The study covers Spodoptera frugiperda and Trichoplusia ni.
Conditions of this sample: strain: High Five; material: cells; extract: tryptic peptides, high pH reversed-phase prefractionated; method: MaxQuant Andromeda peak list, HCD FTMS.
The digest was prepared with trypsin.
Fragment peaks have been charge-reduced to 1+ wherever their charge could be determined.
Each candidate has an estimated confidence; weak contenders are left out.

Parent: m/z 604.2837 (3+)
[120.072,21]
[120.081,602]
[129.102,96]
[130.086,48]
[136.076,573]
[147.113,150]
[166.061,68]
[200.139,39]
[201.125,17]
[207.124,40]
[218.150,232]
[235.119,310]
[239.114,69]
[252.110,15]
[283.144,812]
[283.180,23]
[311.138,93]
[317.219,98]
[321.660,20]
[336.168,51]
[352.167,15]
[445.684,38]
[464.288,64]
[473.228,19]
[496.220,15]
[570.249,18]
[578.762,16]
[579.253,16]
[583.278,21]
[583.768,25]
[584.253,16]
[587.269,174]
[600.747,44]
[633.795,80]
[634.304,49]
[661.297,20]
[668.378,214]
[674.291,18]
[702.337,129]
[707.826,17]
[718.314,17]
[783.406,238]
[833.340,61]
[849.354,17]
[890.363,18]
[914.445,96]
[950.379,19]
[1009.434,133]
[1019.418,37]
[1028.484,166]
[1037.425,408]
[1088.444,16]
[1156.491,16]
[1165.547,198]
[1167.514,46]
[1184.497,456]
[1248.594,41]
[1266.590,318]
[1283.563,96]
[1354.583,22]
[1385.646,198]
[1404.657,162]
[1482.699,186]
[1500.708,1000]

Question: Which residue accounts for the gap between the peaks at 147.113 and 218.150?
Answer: The residue matching the gap of 71.037 is alanine (A), residue mass 71.037.

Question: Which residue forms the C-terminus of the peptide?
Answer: Lysine [K].

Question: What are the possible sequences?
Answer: FYPHTHNMDGFFVAK
ID confidence: near certain, 99%

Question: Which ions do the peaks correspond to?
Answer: 120.081 -> imm F; 129.102 -> y1-H2O; 130.086 -> y1-NH3; 136.076 -> imm Y; 147.113 -> y1; 200.139 -> y2-H2O; 201.125 -> y2-NH3; 207.124 -> internal PH-CO; 218.150 -> y2; 235.119 -> internal PH; 239.114 -> internal HT; 252.110 -> internal HN; 283.144 -> a2; 311.138 -> b2; 317.219 -> y3; 336.168 -> internal PHT; 352.167 -> internal GFF; 464.288 -> y4; 473.228 -> internal PHTH; 583.278 -> y10 2+; 587.269 -> internal PHTHN; 600.747 -> b10 2+; 668.378 -> y6; 702.337 -> y12 2+; 718.314 -> internal PHTHNM; 783.406 -> y7; 914.445 -> y8; 1028.484 -> y9; 1165.547 -> y10; 1248.594 -> y11-H2O; 1266.590 -> y11; 1385.646 -> y12-H2O; 1482.699 -> y13-H2O; 1500.708 -> y13

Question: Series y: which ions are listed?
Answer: y1, y2, y3, y4, y6, y7, y8, y9, y10, y11, y12 and y13.

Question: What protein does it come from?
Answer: 25S rRNA (Cytosine-C(5))-methyltransferase nop2 (LOC113505801, A0A7E5WUC3, Trichoplusia ni), residues 607 to 621.

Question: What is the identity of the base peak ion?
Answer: Identity of m/z 1500.708: y13 - the last 13 residues (PHTHNMDGFFVAK), charge 1+.